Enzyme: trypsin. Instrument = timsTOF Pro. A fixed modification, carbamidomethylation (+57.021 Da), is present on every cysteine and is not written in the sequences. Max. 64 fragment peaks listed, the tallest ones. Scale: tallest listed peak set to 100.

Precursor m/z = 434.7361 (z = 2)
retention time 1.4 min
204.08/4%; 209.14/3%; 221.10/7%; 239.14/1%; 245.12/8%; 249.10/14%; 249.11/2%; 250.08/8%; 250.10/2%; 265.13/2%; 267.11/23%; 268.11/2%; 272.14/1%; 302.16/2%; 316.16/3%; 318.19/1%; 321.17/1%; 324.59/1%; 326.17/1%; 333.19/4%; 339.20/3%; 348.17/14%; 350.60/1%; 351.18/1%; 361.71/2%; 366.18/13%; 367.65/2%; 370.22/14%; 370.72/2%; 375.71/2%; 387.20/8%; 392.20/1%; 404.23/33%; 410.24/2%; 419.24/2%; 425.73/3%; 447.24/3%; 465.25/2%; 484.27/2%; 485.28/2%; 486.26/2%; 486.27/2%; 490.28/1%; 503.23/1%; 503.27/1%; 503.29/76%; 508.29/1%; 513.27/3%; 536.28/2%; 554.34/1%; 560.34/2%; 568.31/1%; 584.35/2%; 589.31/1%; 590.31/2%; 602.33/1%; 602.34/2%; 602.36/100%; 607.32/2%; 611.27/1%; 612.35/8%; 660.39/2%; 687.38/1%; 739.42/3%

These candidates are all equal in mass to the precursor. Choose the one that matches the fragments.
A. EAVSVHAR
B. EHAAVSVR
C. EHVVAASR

Candidate C.

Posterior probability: 0.99
Peak labels: y3 = 333.19 | y4 = 404.23 | y5 = 503.29 | y6 = 602.36 | y7 = 739.42 | y7++ = 370.22 | b2 = 267.11 | b3 = 366.18 | b4 = 465.25 | b5 = 536.28 | b6 = 607.32 | y2-NH3 = 245.12 | y3-NH3 = 316.16 | y4-NH3 = 387.20 | y5-H2O = 485.28 | y5-NH3 = 486.27 | y6-H2O = 584.35 | b2-H2O = 249.10 | b3-H2O = 348.17 | b4-H2O = 447.24 | b6-H2O = 589.31 | a5 = 508.29 | p-H2O++ = 425.73